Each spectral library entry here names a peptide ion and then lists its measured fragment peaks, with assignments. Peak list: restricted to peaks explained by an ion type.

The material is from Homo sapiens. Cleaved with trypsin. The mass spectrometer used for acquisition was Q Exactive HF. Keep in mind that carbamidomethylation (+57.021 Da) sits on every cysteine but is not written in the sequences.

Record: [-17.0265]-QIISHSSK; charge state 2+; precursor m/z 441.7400
1) 110.072 30.9 <H immonium>
2) 129.103 100.0 <y1-H2O>
3) 130.086 29.2 <y1-NH3>
4) 147.113 35.1 <y1>
5) 197.129 80.7 <a2>
6) 225.122 9.3 <b2>
7) 321.176 10.5 <y3>
8) 527.261 8.4 <y5-H2O>
9) 545.268 41.2 <y5>
10) 649.319 15.4 <b6>
11) 658.344 10.9 <y6>
Reliability: 0.95

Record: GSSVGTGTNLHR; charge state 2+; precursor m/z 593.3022
1) 110.072 2.5 <H immonium>
2) 145.061 2.6 <b2>
3) 159.113 19.2 <internal-SV-CO>
4) 175.119 25.5 <y1>
5) 187.107 4.0 <internal-SV>
6) 214.082 37.9 <b3-H2O>
7) 232.093 4.6 <b3>
8) 312.177 13.1 <y2>
9) 313.151 8.3 <b4-H2O>
10) 349.189 2.5 <y6^2+>
11) 390.707 3.6 <y7-H2O^2+>
12) 419.217 11.0 <y8-H2O^2+>
13) 425.263 2.9 <y3>
14) 428.223 4.8 <y8^2+>
15) 539.304 4.4 <y4>
16) 640.354 3.8 <y5>
17) 697.375 33.2 <y6>
18) 798.421 28.0 <y7>
19) 837.433 18.5 <y8-H2O>
20) 838.417 8.3 <y8-NH3>
21) 855.443 100.0 <y8>
22) 954.504 10.5 <y9>
23) 1041.538 2.6 <y10>
Reliability: 0.99